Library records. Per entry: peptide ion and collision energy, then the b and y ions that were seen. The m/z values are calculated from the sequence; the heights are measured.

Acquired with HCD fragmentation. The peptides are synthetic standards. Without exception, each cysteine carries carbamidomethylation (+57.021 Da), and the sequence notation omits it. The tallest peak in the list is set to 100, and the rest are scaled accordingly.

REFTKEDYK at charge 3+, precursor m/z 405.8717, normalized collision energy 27
147.113 19 y1+
286.151 10 b2+
310.176 73 y2+
331.685 1 b5++
341.674 2 y5++
392.198 1 y6++
396.206 13 b6++
425.203 5 y3+
433.219 16 b3+
453.719 100 b7++
465.732 1 y7++
534.267 31 b4+
535.251 14 b8++
554.246 17 y4+
662.362 7 b5+
682.341 6 y5+
783.388 1 y6+
791.405 2 b6+
906.432 2 b7+

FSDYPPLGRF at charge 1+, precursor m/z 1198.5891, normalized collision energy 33
322.187 1 y2+
350.135 9 b3+
379.209 2 y3+
513.198 1 b4+
589.346 4 y5+
610.251 3 b5+
686.398 23 y6+
820.388 1 b7+
849.462 100 y7+
877.409 1 b8+
964.489 2 y8+
1033.510 5 b9+
1051.521 31 y9+

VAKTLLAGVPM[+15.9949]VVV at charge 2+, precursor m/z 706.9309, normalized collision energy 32
118.086 2 y1+
171.113 4 b2+
217.155 26 y2+
299.208 5 b3+
316.223 2 y3+
377.745 2 b8++
400.255 7 b4+
427.279 9 b9++
463.258 2 y4+
475.805 9 b10++
513.340 11 b5+
549.323 27 b11++
560.311 73 y5+
598.857 7 b12++
626.424 22 b6+
659.380 1 y6+
697.461 20 b7+
754.482 21 b8+
787.438 2 y8+
853.551 100 b9+
950.603 2 b10+
1097.639 20 b11+
1196.707 10 b12+

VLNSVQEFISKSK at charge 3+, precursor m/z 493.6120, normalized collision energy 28
147.113 2 y1+
213.160 21 b2+
234.145 6 y2+
327.203 2 b3+
355.216 2 y6++
362.240 3 y3+
414.235 2 b4+
449.272 15 y4+
483.766 4 y8++
533.301 9 y9++
562.356 11 y5+
576.817 18 y10++
633.838 100 y11++
690.380 42 y12++
709.424 11 y6+
770.404 2 b7+
838.467 13 y7+
966.525 16 y8+
1065.594 4 y9+
1152.626 2 y10+

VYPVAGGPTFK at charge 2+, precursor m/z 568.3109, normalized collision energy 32
147.113 4 y1+
263.139 10 b2+
294.181 6 y2+
360.192 2 b3+
437.245 41 y9++
492.282 8 y4+
518.777 2 y10++
549.303 8 y5+
606.325 26 y6+
677.362 100 y7+
776.430 35 y8+
873.483 57 y9+